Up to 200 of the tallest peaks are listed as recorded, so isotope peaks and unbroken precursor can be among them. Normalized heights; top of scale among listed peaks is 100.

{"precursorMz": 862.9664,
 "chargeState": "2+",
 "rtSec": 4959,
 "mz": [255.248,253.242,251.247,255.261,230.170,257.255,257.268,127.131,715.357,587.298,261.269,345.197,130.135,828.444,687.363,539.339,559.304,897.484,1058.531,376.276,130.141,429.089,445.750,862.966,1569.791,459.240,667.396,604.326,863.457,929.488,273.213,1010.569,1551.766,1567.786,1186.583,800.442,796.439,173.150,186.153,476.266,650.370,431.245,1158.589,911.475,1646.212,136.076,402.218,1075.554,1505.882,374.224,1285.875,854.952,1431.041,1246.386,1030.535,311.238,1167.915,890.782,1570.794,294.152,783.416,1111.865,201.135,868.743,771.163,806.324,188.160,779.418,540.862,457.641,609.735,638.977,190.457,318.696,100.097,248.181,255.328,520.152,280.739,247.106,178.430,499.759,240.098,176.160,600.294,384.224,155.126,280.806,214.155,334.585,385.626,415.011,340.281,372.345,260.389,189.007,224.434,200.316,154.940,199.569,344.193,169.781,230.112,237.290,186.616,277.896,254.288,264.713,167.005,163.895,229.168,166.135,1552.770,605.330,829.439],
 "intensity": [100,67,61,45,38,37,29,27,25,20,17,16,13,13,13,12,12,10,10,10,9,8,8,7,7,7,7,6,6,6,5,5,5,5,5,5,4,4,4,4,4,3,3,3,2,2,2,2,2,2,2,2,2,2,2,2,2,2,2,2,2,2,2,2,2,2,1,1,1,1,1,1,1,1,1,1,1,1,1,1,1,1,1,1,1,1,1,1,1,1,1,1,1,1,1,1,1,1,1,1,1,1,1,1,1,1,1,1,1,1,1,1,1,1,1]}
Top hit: [+229.1629]-DGGQQLTEQYK[+229.1629] (very strong, 99%)
Mods: a TMT 6/10/11-plex tag on the N-terminus and a TMT 6/10/11-plex tag on K11; Formula: C69[13C]8H123N17[15N]2O25; Calculated mass: 1723.9147 Da; Intensity explained: 37%; Cleavages seen: 10 of 10; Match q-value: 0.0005; Protein: Maleylacetoacetate isomerase (A0A3Q2EJS9); Taxon: Cyprinodon variegatus
Peaks accounted for: 230.170 cleaved tag | 127.131 tag reporter | 715.357 b5 | 587.298 b4 | 345.197 b1 | 130.135 tag reporter | 828.444 b6 | 687.363 a5 | 539.339 y2 | 559.304 a4 | 897.484 y5 | 1058.531 b8 | 376.276 y1 | 130.141 tag reporter | 862.966 precursor^2 | 459.240 b3 | 667.396 y3 | 929.488 b7 | 1010.569 y6 | 1186.583 b9 | 800.442 a6 | 796.439 y4 | 650.370 y3-NH3 | 431.245 a3 | 1158.589 a9 | 911.475 b7-H2O | 136.076 imm(Y) | 402.218 b2 | 374.224 a2 | 1030.535 a8 | 779.418 y4-NH3 | 829.439 b6 13C

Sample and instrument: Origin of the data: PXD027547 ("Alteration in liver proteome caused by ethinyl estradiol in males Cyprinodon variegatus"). This sample is of Cyprinodon variegatus origin. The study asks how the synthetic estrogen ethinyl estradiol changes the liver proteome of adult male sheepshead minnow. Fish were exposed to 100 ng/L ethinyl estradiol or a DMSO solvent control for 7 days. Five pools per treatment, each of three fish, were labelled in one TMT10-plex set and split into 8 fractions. The sample: run type: fraction series; material: liver; sex: male; TMT mix: 5 ethinyl estradiol 100 ng/L pools and 5 solvent control (DMSO) pools; time: 7 days exposure. Protease for the digest: trypsin. MS/MS acquired on LTQ Orbitrap Elite.